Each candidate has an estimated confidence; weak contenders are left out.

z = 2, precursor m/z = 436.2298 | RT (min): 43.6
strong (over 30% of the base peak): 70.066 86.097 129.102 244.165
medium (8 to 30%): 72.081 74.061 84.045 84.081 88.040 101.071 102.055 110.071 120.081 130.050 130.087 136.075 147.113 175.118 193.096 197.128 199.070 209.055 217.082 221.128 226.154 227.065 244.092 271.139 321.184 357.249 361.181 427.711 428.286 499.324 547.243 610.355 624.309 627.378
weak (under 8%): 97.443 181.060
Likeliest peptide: [Acetyl]-DSQAALPK 0.85
Elemental formula: C37H62N10O14
Calculated mass: 870.4447 Da
Precursor mass error: +0.4 ppm
Backbone bonds with an ion: 6 of 7
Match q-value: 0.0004
Protein: Drebrin (Dbn1, Q9QXS6)
Stretches of unproven order: D1-S2
Ion assignments:
m/z 244.165: y2
m/z 86.097: imm L/I
m/z 70.066: imm P
m/z 129.102: y1-H2O
m/z 84.081: imm K-NH3
m/z 130.050: a1
m/z 147.113: y1
m/z 499.324: y5
m/z 217.082: a2
m/z 227.065: b2-H2O
m/z 101.071: imm Q
m/z 226.154: y2-H2O
m/z 84.045: imm Q-NH3
m/z 130.087: y1-NH3
m/z 427.711: prec-NH3^2+
m/z 357.249: y3
m/z 428.286: y4
m/z 627.378: y6
m/z 88.040: imm D
m/z 610.355: y6-NH3
m/z 271.139: int. QAA

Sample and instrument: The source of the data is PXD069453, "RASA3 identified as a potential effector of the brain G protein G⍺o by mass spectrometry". Sample from Mus musculus. Sample conditions: material: whole brain lysate immunoprecipitate; treatment: control IgG IP; extract: gel plug in-gel tryptic digest. Proteins were cut into peptides with trypsin. For these measurements the instrument was Q Exactive Plus and fragmentation was done by HCD.